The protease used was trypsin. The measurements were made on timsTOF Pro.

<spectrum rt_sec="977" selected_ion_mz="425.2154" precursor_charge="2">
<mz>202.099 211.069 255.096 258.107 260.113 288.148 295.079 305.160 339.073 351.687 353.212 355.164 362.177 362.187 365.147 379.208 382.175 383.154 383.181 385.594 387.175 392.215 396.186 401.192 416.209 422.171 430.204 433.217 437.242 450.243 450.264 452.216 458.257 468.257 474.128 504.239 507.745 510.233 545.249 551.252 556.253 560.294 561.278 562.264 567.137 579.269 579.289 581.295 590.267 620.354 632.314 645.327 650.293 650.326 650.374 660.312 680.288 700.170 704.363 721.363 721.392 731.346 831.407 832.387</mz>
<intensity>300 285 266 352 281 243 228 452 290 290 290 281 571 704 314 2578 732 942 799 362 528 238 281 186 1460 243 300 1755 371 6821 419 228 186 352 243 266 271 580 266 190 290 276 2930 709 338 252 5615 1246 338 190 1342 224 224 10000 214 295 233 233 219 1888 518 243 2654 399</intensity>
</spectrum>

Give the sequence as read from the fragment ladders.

Precursor m/z 425.2154, charge 2+, neutral mass 848.416 Da.

Start at 19.018 (water plus a proton) and follow the y series from the C-terminus:
y(n) 379.208: +360.190 = unidentified residues
y(n) 450.243: +71.035 = A
y(n) 579.289: +129.046 = E
y(n) 650.326: +71.037 = A
y(n) 721.363: +71.037 = A
Taking the last y ion from MH+ leaves 128.06 = Q

Together the steps give QAAEA<360.190>, with each open stretch written as its mass.

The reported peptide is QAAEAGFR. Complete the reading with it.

Gap 360.190 -> GFR (360.191)
Total: 848.414 Da calculated, 848.416 Da from the precursor.

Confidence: 99%
What each peak is:
* 258.107 = EAG internal
* 305.160 = y(2)-NH3
* 379.208 = y(3)
* 382.175 = b(4)-H2O
* 383.154 = b(4)-NH3
* 416.209 = p-H2O(2+)
* 433.217 = y(4)-NH3
* 450.243 = y(4)
* 510.233 = b(6)-H2O
* 561.278 = y(5)-H2O
* 562.264 = y(5)-NH3
* 579.289 = y(5)
* 632.314 = y(6)-H2O
* 650.326 = y(6)
* 721.363 = y(7)